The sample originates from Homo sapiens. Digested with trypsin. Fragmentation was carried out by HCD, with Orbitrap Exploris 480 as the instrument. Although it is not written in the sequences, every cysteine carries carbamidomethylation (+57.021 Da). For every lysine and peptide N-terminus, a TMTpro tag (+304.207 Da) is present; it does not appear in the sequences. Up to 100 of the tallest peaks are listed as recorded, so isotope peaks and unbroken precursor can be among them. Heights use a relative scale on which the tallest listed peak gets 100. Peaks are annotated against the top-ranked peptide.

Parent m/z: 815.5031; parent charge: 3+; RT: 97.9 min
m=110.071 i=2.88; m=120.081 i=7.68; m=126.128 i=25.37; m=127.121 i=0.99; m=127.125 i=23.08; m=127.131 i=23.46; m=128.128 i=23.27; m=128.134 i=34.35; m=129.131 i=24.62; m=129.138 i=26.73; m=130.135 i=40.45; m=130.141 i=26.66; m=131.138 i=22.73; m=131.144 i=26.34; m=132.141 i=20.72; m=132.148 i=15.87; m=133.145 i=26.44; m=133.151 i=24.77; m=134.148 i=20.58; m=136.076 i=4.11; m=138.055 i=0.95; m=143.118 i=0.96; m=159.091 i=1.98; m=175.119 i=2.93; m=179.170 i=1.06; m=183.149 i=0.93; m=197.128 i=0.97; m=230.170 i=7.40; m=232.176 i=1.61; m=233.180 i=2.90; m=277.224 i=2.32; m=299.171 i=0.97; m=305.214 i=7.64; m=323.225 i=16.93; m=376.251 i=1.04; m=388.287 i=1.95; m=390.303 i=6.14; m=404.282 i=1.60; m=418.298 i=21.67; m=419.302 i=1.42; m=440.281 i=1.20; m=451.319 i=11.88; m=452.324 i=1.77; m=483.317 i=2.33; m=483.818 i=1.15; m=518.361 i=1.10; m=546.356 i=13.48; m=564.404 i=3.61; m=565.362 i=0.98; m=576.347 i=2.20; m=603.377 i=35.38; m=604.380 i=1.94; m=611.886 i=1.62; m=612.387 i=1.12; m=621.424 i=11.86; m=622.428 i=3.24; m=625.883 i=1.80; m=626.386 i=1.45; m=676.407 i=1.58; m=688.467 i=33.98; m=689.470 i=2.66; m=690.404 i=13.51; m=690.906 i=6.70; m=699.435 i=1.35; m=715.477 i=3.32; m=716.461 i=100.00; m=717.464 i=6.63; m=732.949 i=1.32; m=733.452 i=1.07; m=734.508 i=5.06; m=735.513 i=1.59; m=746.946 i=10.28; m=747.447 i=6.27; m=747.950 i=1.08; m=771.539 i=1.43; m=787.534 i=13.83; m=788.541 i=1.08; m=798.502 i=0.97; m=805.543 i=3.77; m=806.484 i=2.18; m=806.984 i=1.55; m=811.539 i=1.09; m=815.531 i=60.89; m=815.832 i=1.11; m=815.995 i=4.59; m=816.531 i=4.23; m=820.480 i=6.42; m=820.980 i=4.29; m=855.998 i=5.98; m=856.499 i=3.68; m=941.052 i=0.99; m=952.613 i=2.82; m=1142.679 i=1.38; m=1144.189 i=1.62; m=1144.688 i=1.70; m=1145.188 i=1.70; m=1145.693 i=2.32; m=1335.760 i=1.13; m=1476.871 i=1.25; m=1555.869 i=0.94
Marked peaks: 120.081 (F immonium); 126.128 (reporter); 127.121 (reporter); 127.125 (reporter); 127.131 (reporter); 128.128 (reporter); 128.134 (reporter); 129.131 (reporter); 129.138 (reporter); 130.135 (reporter); 130.141 (reporter); 131.138 (reporter); 131.144 (reporter); 132.141 (reporter); 132.148 (reporter); 133.145 (reporter); 133.151 (reporter); 134.148 (reporter); 305.214 (cleaved tag); 390.303 (a1+); 418.298 (b1+); 419.302 (b1+ 13C); 451.319 (y1+); 452.324 (y1+ 13C); 483.317 (b3++); 483.818 (b3++ 13C); 564.404 (y2+); 576.347 (b5++); 621.424 (y3+); 622.428 (y3+ 13C); 625.883 (b6++); 626.386 (b6++ 13C); 676.407 (y13+++); 690.404 (b7++); 690.906 (b7++ 13C); 734.508 (y4+); 735.513 (y4+ 13C); 746.946 (b8++); 747.447 (b8++ 13C); 747.950 (b8++ 13C2); 805.543 (y5+); 820.480 (b9++); 820.980 (b9++ 13C); 855.998 (b10++); 856.499 (b10++ 13C); 941.052 (b12++); 952.613 (y6+)
Peptide: LKDEGVELFAIGIK - 99%
Mods: only the fixed ones; Formula: C95[13C]21H193N19[15N]6O30; Explained intensity: 61%; Bond coverage: 11 of 13; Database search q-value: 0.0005; Taxon: Homo sapiens; Precursor neutral mass: 2443.487 Da; Order not fixed by the main ion series: K2-D3, E4-G5